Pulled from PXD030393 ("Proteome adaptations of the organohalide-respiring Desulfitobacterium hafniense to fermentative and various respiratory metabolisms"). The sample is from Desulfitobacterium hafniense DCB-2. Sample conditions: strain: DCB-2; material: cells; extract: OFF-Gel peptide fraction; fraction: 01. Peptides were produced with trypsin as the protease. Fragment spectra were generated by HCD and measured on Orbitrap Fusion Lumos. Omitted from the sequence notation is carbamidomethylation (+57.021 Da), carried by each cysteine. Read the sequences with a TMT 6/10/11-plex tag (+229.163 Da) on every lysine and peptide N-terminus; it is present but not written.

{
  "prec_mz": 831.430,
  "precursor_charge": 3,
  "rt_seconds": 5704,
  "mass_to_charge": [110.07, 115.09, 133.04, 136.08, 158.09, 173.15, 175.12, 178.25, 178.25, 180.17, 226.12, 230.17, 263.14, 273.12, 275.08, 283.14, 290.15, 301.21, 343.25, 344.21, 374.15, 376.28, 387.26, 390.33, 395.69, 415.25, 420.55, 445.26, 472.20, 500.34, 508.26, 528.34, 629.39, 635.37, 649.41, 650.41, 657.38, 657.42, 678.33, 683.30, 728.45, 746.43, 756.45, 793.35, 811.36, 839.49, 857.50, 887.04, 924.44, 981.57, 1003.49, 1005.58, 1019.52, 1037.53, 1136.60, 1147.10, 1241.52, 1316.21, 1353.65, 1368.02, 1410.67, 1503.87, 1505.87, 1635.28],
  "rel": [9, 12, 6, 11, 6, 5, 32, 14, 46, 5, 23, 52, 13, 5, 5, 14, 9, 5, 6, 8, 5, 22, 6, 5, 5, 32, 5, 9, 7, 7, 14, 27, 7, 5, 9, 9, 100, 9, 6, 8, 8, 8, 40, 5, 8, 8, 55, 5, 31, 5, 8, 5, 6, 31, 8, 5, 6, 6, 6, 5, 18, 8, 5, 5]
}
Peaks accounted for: 175.12 y1 +R; 290.15 y2 +D; 683.30 y5 +TYE; 811.36 y6 +Q; 924.44 y7 +I; 1037.53 y8 +I; 1136.60 y9 +V; 1353.65 y11 +GC; 1410.67 y12 +G; 344.21 b1 +N; 415.25 b2 +A; 528.34 b3 +L; 657.38 b4 +E; 756.45 b5 +V; 857.50 b6 +T; 158.09 y1-NH3; 273.12 y2-NH3; 793.35 y6-H2O; 1019.52 y8-H2O; 839.49 b6-H2O; 387.26 a2; 500.34 a3; 629.39 a4; 728.45 a5; 226.12 int. PQ; 275.08 int. GGC; 283.14 int. PQG; 374.15 int. GGCV; 133.04 immonium C(cam); 136.08 immonium Y; 230.17 tag ion
Sequence: NALEVTPQGGCVIIQTYEDR 0.99
Calculated mass: 2491.2580 Da | Share of listed intensity explained: 67% | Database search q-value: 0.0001 | Species: Desulfitobacterium hafniense | Observed mass: 2491.268 Da